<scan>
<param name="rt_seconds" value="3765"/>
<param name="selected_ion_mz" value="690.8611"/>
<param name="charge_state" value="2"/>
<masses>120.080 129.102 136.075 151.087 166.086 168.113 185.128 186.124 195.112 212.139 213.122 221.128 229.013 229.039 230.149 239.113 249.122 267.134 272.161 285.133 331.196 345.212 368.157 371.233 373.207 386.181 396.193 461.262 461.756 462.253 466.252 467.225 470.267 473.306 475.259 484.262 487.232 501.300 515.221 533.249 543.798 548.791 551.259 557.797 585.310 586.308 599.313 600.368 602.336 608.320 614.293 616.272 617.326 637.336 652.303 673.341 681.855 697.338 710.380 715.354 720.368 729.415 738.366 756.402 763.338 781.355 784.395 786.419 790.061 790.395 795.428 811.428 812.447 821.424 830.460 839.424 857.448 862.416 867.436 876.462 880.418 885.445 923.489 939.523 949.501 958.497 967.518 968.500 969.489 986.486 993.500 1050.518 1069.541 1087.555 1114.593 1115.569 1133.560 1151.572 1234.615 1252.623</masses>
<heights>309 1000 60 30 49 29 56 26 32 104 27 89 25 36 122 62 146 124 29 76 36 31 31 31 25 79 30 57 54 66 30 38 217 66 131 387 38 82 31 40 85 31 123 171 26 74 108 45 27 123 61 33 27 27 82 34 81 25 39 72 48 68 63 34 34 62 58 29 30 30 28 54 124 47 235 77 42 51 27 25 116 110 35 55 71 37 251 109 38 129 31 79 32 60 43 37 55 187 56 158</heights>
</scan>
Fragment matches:
y1 166.086
y2 267.134
y4 551.259
y5 652.303
y6 781.355
y7 880.418
y8 993.500
y9 1050.518
y10 1151.572
y11 1252.623
b2 230.149
b3 331.196
b5 501.300
b6 600.368
b7 729.415
b8 830.460
b9 967.518
b9²⁺ 484.262
b10 1114.593
b10²⁺ 557.797
b11²⁺ 608.320
y2-H2O 249.122
y3-H2O 396.193
y4-H2O 533.249
y6-H2O 763.338
y7-H2O 862.416
y10-H2O 1133.560
y11-H2O 1234.615
b2-H2O 212.139
b2-NH3 213.122
b8-H2O 812.447
b9-H2O 949.501
b9-H2O²⁺ 475.259
b10-H2O²⁺ 548.791
b11-H2O²⁺ 599.313
a5 473.306
a9 939.523
precursor-H2O²⁺ 681.855
internal TH 239.113
internal TGI 272.161
internal HF 285.133
internal ETH 368.157
internal TTGI 373.207
internal THF 386.181
internal VETH 467.225
internal THFT 487.232
internal ETHF 515.221
imm F 120.080
Top candidate: KTTGIVETHFTF - almost certain, 99%
Modified residues: none
Calculated monoisotopic mass: 1379.7085 Da
Error: -0.6 ppm
Matched intensity: 56%
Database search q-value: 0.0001
Order not shown by the fragments: none

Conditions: The analysed material came from Homo sapiens. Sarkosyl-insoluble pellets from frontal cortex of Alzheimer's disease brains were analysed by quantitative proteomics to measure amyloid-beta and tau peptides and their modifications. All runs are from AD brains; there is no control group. Sample conditions: material: frontal cortex; clinical group: Alzheimer's disease. Cleaved with Lys-N. Fragmentation: HCD; instrument: Orbitrap Eclipse.